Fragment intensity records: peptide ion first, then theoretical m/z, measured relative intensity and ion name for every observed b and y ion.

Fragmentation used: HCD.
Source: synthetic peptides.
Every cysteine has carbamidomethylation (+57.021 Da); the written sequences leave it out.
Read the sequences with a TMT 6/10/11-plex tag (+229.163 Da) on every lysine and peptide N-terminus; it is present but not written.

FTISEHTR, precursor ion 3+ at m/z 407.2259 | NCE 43
175.119	45	y1
207.116	9	y3^2
276.167	33	y2
377.239	100	b1
413.226	26	y3
478.286	72	b2
542.268	8	y4
591.370	8	b3
629.300	19	y5
678.402	4	b4

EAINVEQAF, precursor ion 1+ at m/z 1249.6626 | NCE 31
166.086	1	y1
359.213	24	b1
430.250	49	b2
494.225	1	y4
543.334	53	b3
657.377	100	b4
756.445	59	b5
885.488	74	b6
1013.547	60	b7
1084.584	30	b8

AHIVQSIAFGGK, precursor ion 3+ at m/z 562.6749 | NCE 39
219.637	7	b2^2
276.179	35	b3^2
301.207	9	b1
319.197	3	y4^2
325.713	29	b4^2
376.276	12	y1
389.742	48	b5^2
433.258	27	b6^2
438.266	100	b2
489.800	2	b7^2
490.319	92	y3
525.319	2	b8^2
551.350	62	b3
637.387	57	y4
650.419	45	b4
708.424	58	y5
778.477	8	b5
821.508	7	y6
865.509	6	b6
908.540	6	y7
1049.630	1	b8

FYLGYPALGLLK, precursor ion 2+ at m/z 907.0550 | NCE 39
376.276	67	y1
377.239	88	b1
489.360	44	y2
540.302	86	b2
602.444	13	y3
653.386	53	b3
659.465	48	y4
710.407	96	b4
772.549	26	y5
843.586	9	y6
873.471	71	b5
940.639	100	y7
1041.561	14	b7
1103.703	8	y8
1154.645	7	b8
1160.724	21	y9
1211.666	8	b9
1273.808	7	y10
1324.750	5	b10
1436.871	5	y11
1437.834	5	b11

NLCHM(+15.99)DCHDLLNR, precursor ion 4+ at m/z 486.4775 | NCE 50
175.119	31	y1
289.162	12	y2
344.213	100	b1
348.163	3	y8^3
377.697	7	b4^2
384.212	2	y6^2
402.246	17	y3
457.297	42	b2
515.330	26	y4
617.328	36	b3
630.357	18	y5
754.387	3	b4
767.416	3	y6
927.447	1	y7

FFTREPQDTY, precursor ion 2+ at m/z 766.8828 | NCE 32
182.081	4	y1
283.129	4	y2
377.239	11	b1
455.753	9	b5^2
504.279	2	b6^2
524.307	5	b2
568.309	7	b7^2
623.267	7	y5
625.822	100	b8^2
676.346	9	b9^2
781.456	3	b4
908.411	1	y7
910.498	4	b5
1009.458	4	y8
1135.610	2	b7
1156.527	9	y9
1250.637	2	b8

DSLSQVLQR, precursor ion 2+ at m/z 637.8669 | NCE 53
175.119	77	y1
303.178	11	y2
345.197	72	b1
416.262	6	y3
432.229	100	b2
545.313	72	b3
632.345	56	b4
760.404	34	b5
930.537	8	y8